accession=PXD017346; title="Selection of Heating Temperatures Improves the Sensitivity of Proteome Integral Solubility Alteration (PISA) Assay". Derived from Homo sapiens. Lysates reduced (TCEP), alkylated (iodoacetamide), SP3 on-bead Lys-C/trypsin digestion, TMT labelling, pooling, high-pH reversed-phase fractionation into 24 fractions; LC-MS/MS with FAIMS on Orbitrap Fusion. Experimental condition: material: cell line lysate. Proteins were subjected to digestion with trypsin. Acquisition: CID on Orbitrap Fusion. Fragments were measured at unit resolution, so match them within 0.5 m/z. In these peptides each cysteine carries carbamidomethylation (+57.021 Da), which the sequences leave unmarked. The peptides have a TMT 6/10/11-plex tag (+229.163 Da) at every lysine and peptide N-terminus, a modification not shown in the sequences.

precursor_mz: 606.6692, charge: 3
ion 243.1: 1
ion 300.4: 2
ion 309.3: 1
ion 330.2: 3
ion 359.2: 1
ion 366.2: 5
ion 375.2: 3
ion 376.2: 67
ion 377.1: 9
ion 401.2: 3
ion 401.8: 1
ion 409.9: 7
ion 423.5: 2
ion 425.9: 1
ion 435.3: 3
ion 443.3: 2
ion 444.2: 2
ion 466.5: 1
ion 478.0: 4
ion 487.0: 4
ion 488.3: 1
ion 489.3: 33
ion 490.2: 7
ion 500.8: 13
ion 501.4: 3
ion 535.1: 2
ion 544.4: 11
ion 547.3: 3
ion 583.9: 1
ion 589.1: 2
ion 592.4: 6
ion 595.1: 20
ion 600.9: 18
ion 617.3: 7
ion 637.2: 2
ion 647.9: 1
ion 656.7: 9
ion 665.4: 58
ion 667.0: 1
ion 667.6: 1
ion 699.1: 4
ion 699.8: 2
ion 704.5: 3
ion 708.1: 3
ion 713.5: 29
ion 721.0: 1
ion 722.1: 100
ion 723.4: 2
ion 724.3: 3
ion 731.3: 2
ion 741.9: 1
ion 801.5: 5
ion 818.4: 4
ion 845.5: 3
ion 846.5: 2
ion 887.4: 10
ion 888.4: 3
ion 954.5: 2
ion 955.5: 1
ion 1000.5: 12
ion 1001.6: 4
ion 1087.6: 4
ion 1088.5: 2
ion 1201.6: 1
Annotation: 366.2 is y(4)(2+); 376.2 is y(1); 377.1 is y(1) iso1; 409.9 is y(5)(2+); 435.3 is b(5)-H2O(2+); 489.3 is y(2); 490.2 is b(2); 500.8 is b(6)(2+); 544.4 is b(7)(2+); 600.9 is p-H2O(3+); 617.3 is y(3); 637.2 is b(3); 722.1 is b(10)(2+); 724.3 is b(4); 731.3 is y(4); 818.4 is y(5); 887.4 is b(5); 888.4 is b(5) iso1; 1000.5 is b(6); 1001.6 is b(6) iso1; 1087.6 is b(7); 1088.5 is b(7) iso1
Proposed peptide: EMFSYLSNQIK
Assignment confidence: secure
Mods: only the fixed ones | Chemical formula: C77[13C]8H134N16[15N]2O23S | Theoretical neutral mass: 1816.9799 Da | Mass error: +3.2 ppm | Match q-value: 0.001 | Measured neutral mass: 1816.986 Da